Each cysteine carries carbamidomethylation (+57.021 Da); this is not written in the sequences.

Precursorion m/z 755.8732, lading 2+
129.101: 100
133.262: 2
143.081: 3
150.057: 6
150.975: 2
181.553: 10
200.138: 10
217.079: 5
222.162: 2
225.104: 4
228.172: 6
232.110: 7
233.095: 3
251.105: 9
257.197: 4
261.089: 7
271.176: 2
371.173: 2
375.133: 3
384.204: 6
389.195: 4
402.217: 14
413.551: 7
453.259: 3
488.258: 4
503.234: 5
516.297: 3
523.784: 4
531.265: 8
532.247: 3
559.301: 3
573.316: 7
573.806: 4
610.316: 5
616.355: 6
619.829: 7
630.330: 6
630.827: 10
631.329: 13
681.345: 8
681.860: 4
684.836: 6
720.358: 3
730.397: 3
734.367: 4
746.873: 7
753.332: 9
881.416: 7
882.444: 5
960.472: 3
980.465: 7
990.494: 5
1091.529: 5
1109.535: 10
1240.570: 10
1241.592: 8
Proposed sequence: AAKMEVKKCVDTM (confidence 99%)
Modifications: only the fixed ones
Chemical formula: C62H111N17O20S3
Calculated mass: 1509.7353 Da
Matched intensity: 39%
Backbone bonds with an ion: 11 of 12
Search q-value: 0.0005
From protein: Secretoglobin family 1D member 1 (SCGB1D1, O95968)
Position in protein: 57-69
Measured neutral mass: 1509.732 Da
Residues the ladder does not order: K8-C9
Ions assigned: y1 = 150.057; y2 = 251.105; y6 = 753.332; y7 = 881.416; y9 = 1109.535; y10 = 1240.570; y11^2 = 684.836; y12^2 = 720.358; b2 = 143.081; b3 = 271.176; b4 = 402.217; b5 = 531.265; b6 = 630.330; b9^2 = 523.784; b10^2 = 573.316; b11^2 = 630.827; b12^2 = 681.345; y2-H2O = 233.095; y9-H2O = 1091.529; b4-H2O = 384.204; prec-H2O^2 = 746.873; int(CVD) = 375.133; int(VKKC) = 516.297; b11^2 M+1 = 631.329

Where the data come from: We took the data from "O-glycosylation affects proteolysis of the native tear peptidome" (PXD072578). This sample is of Homo sapiens origin. Tear proteins reduced (DTT) and alkylated (IAA), passed through 10 kDa filter; filtrate peptides desalted on Strata-X SPE; nanoLC on Ultimate3000 with Orbitrap Eclipse, HCD-product-dependent ETD/EThcD; Byonic search. Recorded for this sample: material: tear fluid; extract: endogenous peptides (10 kDa filtrate). The peptides were measured without protease digestion. MS/MS on Orbitrap Eclipse, fragmentation by HCD.